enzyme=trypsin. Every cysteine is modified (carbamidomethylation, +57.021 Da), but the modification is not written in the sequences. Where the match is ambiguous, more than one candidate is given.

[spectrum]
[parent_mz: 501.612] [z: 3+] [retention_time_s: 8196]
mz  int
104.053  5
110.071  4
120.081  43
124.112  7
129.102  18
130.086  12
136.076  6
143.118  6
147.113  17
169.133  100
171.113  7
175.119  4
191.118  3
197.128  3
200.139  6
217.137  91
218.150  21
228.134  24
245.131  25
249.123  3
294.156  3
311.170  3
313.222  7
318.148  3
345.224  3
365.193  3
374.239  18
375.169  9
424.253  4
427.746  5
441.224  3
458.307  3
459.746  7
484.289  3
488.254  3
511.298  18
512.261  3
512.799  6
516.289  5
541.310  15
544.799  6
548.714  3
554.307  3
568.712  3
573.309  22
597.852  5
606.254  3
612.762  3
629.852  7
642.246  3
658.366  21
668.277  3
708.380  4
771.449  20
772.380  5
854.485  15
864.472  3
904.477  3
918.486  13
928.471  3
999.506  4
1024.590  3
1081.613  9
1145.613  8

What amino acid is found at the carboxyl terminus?
It is lysine (K).

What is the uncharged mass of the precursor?
Evaluating 3 × (m/z − 1.00728) gives 1501.814 Da.

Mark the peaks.
147.113 = y1, 218.150 = y2, 374.239 = y4, 511.298 = y5, 658.366 = y6, 771.449 = y7, 918.486 = y8, 459.746 = y8²⁺, 516.289 = y9²⁺, 544.799 = y10²⁺, 1145.613 = y11, 573.309 = y11²⁺, 629.852 = y12²⁺, 245.131 = b2, 129.102 = y1-H2O, 130.086 = y1-NH3, 200.139 = y2-H2O, 854.485 = y8-CH4SO, 427.746 = y8-CH4SO²⁺, 484.289 = y9-CH4SO²⁺, 1024.590 = y10-CH4SO, 512.799 = y10-CH4SO²⁺, 1081.613 = y11-CH4SO, 541.310 = y11-CH4SO²⁺, 597.852 = y12-CH4SO²⁺, 217.137 = a2, 143.118 = int(IG-CO), 171.113 = int(IG), 228.134 = int(IGG), 294.156 = int(HGV), 318.148 = int(GLM[Oxidation]), 365.193 = int(HGVA), 375.169 = int(GGLM[Oxidation]), 441.224 = int(FHGV), 104.053 = M immonium, 110.071 = H immonium, 120.081 = F immonium

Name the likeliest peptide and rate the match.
{"LMIGGLM[Oxidation]LFHGVAK": "99%"}

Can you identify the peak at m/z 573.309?
The annotation at m/z 573.309 is y11²⁺, which stands for the last 11 residues (GGLMLFHGVAK), charge 2+.

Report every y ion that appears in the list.
y1, y2, y4, y5, y6, y7, y8, y9, y10, y11 and y12.

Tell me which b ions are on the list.
b2.

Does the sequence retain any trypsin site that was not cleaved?
It has none.